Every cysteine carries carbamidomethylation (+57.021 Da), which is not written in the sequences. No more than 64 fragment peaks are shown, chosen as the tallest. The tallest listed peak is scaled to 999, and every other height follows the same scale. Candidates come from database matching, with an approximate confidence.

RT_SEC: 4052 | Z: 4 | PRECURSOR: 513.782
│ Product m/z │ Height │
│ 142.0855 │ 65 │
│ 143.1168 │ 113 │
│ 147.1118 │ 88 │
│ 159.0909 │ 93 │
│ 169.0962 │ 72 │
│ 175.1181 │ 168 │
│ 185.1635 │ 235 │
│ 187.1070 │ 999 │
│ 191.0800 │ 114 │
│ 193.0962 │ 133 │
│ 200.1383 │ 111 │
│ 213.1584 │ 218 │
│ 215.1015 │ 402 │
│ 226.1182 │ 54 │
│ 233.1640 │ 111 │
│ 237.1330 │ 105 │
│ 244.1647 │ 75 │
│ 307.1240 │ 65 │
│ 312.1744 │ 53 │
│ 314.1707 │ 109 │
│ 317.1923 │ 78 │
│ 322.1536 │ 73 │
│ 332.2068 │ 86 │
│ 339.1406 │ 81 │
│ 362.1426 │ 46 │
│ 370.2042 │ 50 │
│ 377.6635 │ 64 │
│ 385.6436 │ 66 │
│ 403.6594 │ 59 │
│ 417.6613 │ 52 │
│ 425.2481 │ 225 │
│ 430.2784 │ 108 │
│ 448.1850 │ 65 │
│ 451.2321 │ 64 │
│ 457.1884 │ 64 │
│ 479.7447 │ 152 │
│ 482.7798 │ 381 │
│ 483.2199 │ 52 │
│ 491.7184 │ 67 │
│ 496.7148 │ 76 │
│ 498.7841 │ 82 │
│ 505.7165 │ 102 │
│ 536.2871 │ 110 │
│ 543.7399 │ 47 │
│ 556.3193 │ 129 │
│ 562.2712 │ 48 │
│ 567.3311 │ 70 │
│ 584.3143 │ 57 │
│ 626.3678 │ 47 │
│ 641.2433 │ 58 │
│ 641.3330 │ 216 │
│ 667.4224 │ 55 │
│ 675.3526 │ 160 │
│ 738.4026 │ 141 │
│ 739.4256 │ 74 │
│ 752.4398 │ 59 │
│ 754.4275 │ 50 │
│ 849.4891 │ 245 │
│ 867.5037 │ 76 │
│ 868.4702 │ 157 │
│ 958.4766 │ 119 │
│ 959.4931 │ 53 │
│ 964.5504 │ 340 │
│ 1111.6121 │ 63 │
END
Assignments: y1 at 175.1181, y3 at 317.1923, y4 at 430.2784, y5 at 567.3311, y7 at 738.4026, y8^2 at 451.2321, y9 at 958.4766, y9^2 at 479.7447, y10^2 at 536.2871, b2 at 237.1330, b5 at 584.3143, b6 at 641.3330, b7 at 754.4275, b8 at 868.4702, b3-18 at 332.2068, b6-18^2 at 312.1744, a5 at 556.3193
First choice: HVIYAGLNIIGYGNHLAAR (prob. 99%)
Formula: C94H146N28O24; Explained intensity: 24%; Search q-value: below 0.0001; From protein: NADH-quinone oxidoreductase, membrane subunit L (nuoL, A0A0K2G6W3); Residues: 605-623; Species: Nitrospira moscoviensis; Observed mass: 2051.099 Da; Stretches of unproven order: H1-V2, I3-A5, G13-N14

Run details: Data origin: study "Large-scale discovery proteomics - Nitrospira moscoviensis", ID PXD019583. The biological material was derived from Nitrospira moscoviensis. Sample conditions: run type: fraction series; strain: M-1; genome: NZ_CP011801.1; material: cells; medium: NOB mineral salts medium with nitrite; setting: membrane bioreactor, steady state; extract: soluble protein fraction, high pH reversed-phase fractionated; fraction: high pH fraction 8. For digestion, trypsin was used. Note that the instrument was Q Exactive.